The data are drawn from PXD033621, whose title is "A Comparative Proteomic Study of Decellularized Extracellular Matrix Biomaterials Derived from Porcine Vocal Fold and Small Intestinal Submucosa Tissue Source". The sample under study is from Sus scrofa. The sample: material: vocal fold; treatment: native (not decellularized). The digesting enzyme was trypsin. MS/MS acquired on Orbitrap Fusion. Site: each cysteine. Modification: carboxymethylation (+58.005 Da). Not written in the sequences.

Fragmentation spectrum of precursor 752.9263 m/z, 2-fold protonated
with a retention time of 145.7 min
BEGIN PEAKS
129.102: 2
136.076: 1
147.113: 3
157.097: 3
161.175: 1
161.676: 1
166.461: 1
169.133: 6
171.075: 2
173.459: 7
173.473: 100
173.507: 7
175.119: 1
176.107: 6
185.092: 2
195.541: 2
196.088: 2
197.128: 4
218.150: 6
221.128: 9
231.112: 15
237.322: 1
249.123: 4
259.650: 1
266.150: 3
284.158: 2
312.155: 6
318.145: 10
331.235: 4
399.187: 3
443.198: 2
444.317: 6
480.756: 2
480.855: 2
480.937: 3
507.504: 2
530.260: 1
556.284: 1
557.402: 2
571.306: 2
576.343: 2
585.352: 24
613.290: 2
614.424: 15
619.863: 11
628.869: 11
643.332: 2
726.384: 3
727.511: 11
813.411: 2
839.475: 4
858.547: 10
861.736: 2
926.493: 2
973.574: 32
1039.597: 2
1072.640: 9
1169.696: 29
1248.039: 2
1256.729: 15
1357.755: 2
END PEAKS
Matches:
- FTSPVDMLGILLAK	99%
Precursor mass error: +0.6 ppm | Share of listed intensity explained: 61% | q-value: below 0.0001
Interpreted peaks:
m/z 973.574: y9
m/z 1169.696: y11
m/z 585.352: y11^2+
m/z 1256.729: y12
m/z 614.424: y6
m/z 231.112: b2-H2O
m/z 619.863: y12-H2O^2+
m/z 727.511: y7
m/z 628.869: y12^2+
m/z 318.145: b3-H2O
m/z 858.547: y8
m/z 1072.640: y10
m/z 221.128: a2
m/z 169.133: PV-CO internal
m/z 312.155: PVD internal
m/z 218.150: y2
m/z 444.317: y4
m/z 331.235: y3
m/z 249.123: b2
m/z 197.128: PV internal
m/z 399.187: SPVD internal
m/z 157.097: SP-CO internal
m/z 266.150: SPV-H2O internal
m/z 147.113: y1
m/z 185.092: SP internal
m/z 557.402: y5
m/z 443.198: PVDM internal
m/z 576.343: y11-H2O^2+
m/z 129.102: y1-H2O
m/z 284.158: SPV internal